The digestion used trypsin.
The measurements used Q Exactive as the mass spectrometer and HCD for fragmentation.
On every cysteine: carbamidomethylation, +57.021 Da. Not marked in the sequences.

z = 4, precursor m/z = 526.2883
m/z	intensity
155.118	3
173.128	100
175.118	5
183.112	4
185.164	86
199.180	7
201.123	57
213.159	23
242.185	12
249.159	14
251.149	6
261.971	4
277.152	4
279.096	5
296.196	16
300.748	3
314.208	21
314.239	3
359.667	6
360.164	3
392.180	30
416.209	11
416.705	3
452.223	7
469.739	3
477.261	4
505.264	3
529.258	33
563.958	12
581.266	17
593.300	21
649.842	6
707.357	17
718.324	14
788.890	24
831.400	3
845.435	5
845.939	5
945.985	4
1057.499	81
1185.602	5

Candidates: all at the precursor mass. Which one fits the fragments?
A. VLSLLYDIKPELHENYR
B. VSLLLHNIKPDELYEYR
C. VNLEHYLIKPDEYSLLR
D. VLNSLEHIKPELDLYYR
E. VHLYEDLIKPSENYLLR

VLSLLYDIKPELHENYR (A). Matched fragment ions of the b and y series: 17 for A, 4 for B, 2 for C, 2 for D and 1 for E.

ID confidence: 0.99
Ions assigned: y1 at 175.118; y3 at 452.223; y4 at 581.266; y5 at 718.324; y5 2+ at 359.667; y6 at 831.400; y6 2+ at 416.209; y8 at 1057.499; y8 2+ at 529.258; y9 at 1185.602; y9 2+ at 593.300; y10 2+ at 649.842; y11 2+ at 707.357; y12 2+ at 788.890; y13 2+ at 845.435; y13 3+ at 563.958; b2 at 213.159; a2 at 185.164; internal LS-CO at 173.128; internal LS-H2O at 183.112; internal LS at 201.123; internal IK at 242.185; internal LY-CO at 249.159; internal LH at 251.149; internal LY at 277.152; internal YD at 279.096; internal LSL-H2O at 296.196; internal LSL at 314.208; internal LYD at 392.180; internal LLYD at 505.264; y13 2+ isotope at 845.939